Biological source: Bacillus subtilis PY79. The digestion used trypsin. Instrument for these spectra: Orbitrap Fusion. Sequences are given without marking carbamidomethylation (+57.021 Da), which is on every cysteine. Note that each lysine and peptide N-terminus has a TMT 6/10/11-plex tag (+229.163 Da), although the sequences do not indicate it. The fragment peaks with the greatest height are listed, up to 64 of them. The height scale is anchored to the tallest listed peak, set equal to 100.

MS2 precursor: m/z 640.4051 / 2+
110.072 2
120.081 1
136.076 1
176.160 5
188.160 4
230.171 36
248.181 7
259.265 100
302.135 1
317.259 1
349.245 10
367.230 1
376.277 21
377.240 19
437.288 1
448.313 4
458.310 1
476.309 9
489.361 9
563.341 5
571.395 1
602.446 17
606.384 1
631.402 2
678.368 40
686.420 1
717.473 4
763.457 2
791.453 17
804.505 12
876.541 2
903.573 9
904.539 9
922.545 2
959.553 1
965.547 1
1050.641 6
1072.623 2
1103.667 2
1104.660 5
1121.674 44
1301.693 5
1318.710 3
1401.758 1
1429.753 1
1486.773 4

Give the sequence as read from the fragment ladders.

Precursor m/z 640.4051 at 2+ works out to 1278.796 Da neutral mass.

y ladder, starting at 19.018 for water plus a proton, read from the C-terminus:
y1 376.277: +357.259 = K(+229.16)
y2 489.361: +113.084 = L/I
y3 602.446: +113.085 = L/I
y4 717.473: +115.027 = D
y5 804.505: +87.032 = S
y6 903.573: +99.068 = V
What is left from the last y ion to MH+: 376.23 = F with the terminal +229.16

b-ion series, N-terminus onward, starting at 1.007 (a proton):
b1 377.240: +376.233 = F with the terminal +229.16
b2 476.309: +99.069 = V
b3 563.341: +87.032 = S
b4 678.368: +115.027 = D
b5 791.453: +113.085 = L/I
b6 904.539: +113.086 = L/I
Step from the final b ion to the whole peptide (MH+ - H2O): 357.25 = K(+229.16)

FVSDLIK, calculated mass 1278.795 Da, is the peptide that was matched. Caveat: nothing in these steps tells L from I.

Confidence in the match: very strong
Assigned peaks:
| m/z | ion |
|---|---|
| 120.081 | F immonium |
| 230.171 | cleaved tag |
| 302.135 | internal-VSD |
| 349.245 | a1+ |
| 376.277 | y1+ |
| 377.240 | b1+ |
| 448.313 | a2+ |
| 476.309 | b2+ |
| 489.361 | y2+ |
| 563.341 | b3+ |
| 602.446 | y3+ |
| 631.402 | p-H2O++ |
| 678.368 | b4+ |
| 717.473 | y4+ |
| 763.457 | a5+ |
| 791.453 | b5+ |
| 804.505 | y5+ |
| 876.541 | a6+ |
| 903.573 | y6+ |
| 904.539 | b6+ |